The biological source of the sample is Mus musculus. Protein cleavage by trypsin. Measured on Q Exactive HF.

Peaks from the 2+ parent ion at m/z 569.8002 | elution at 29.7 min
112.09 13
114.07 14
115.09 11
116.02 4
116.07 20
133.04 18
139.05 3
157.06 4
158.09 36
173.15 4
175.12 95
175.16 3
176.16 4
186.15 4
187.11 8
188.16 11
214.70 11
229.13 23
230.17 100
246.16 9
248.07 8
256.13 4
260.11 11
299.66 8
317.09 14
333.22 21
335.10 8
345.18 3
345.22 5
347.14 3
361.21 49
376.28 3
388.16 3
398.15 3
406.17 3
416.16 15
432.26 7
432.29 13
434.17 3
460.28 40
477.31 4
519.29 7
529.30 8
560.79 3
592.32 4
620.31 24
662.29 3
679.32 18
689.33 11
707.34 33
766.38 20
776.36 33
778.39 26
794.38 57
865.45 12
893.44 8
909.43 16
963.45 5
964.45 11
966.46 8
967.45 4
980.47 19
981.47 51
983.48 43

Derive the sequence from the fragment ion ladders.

Precursor: m/z 569.8002; charge: 2+; neutral mass: 1137.586 Da.

y ions: C-terminus first, starting mass water plus a proton (19.018):
y1 175.12: +156.10 = R
y2 246.16: +71.04 = A
y3 345.22: +99.06 = V
y4 432.26: +87.04 = S
y5 519.29: +87.03 = S
y6 679.32: +160.03 = C(+57.02)
y7 778.39: +99.07 = V
Last y ion to whole peptide (MH+): 360.20 = M with the terminal +229.16

b ladder as read from the N-terminus, with a proton (1.007) as the base:
b1 361.21: +360.20 = M with the terminal +229.16
b2 460.28: +99.07 = V
b3 620.31: +160.03 = C(+57.02)
b4 707.34: +87.03 = S
b5 794.38: +87.04 = S
b6 893.44: +99.06 = V
Difference between MH+ less water and the last b ion: 227.14 = perhaps A + R, or L/I + N, or Q + V (order unknown)

The assignment is (tmt)-MVC(cam)SSVAR, and calculation gives its mass as 1137.584 Da.

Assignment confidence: very strong
Assigned peaks: 230.17 is whole tag | 175.12 is y1 | 794.38 is b5 | 361.21 is b1 | 460.28 is b2 | 158.09 is y1-NH3 | 707.34 is b4 | 776.36 is b5-H2O | 778.39 is y7 | 620.31 is b3 | 229.13 is y2-NH3 | 333.22 is a1 | 766.38 is a5 | 679.32 is y6 | 133.04 is Imm-C(cam) | 317.09 is int(C(cam)SS-H2O) | 112.09 is Imm-R-NH3 | 432.29 is a2 | 865.45 is a6 | 260.11 is int(VC(cam)) | 689.33 is b4-H2O | 246.16 is y2 | 335.10 is int(C(cam)SS) | 187.11 is int(SV) | 248.07 is int(C(cam)S) | 893.44 is b6 | 519.29 is y5 | 432.26 is y4 | 345.22 is y3 | 592.32 is a3 | 347.14 is int(VC(cam)S) | 345.18 is int(SSVA) | 434.17 is int(VC(cam)SS) | 560.79 is parent-H2O(2+) | 662.29 is y6-NH3